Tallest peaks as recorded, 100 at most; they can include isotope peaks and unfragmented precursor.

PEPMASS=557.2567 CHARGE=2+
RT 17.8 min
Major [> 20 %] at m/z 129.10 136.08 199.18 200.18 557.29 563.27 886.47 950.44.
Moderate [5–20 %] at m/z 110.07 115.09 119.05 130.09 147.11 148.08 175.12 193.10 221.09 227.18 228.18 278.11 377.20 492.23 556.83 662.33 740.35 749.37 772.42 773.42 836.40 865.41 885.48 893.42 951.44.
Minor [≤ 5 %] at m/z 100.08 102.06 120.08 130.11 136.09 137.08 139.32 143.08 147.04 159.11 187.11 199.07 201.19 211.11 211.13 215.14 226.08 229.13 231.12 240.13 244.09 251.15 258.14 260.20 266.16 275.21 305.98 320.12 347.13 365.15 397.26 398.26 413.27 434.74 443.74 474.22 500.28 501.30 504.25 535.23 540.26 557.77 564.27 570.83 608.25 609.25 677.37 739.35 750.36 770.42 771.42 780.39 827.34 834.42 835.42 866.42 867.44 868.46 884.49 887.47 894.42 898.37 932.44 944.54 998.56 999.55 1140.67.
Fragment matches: 147.11 = y(1) | 377.20 = y(3) | 492.23 = y(4) | 563.27 = y(5) | 662.33 = y(6) | 749.37 = y(7) | 836.40 = y(8) | 893.42 = y(9) | 950.44 = y(10) | 221.09 = b(2) | 278.11 = b(3) | 365.15 = b(4) | 129.10 = y(1)-H2O | 130.09 = y(1)-NH3 | 258.14 = y(2)-H2O | 474.22 = y(4)-H2O | 347.13 = b(4)-H2O | 193.10 = a(2) | 159.11 = int(SV-CO) | 187.11 = int(SV) | 102.06 = immonium E | 136.08 = immonium Y | 130.11 = y(1)-H2O M+1 | 137.08 = immonium Y M+1 | 564.27 = y(5) M+1 | 894.42 = y(9) M+1 | 951.44 = y(10) M+1
Peptide candidates:
1. YGGSSVADTEK | secure
Modifications: none
Chemical formula: C46H72N12O20
Theoretical neutral mass: 1112.4986 Da
Precursor error: +0.2 ppm
Explained intensity: 48%
Backbone bonds with an ion: 9 of 10
Protein: Aspartokinase (lysC, Q188C0)
Residues: 8-18
Observed mass: 1112.499 Da
Order taken from the database: T9-E10

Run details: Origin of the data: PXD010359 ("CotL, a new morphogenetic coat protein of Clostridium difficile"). The sample was sourced from Clostridioides difficile 630. The sample: strain: 630; material: spores; extract: total spore proteins, urea 8 M. The proteins had been digested by trypsin. Instrument used: Q Exactive HF. Fragmentation used: HCD.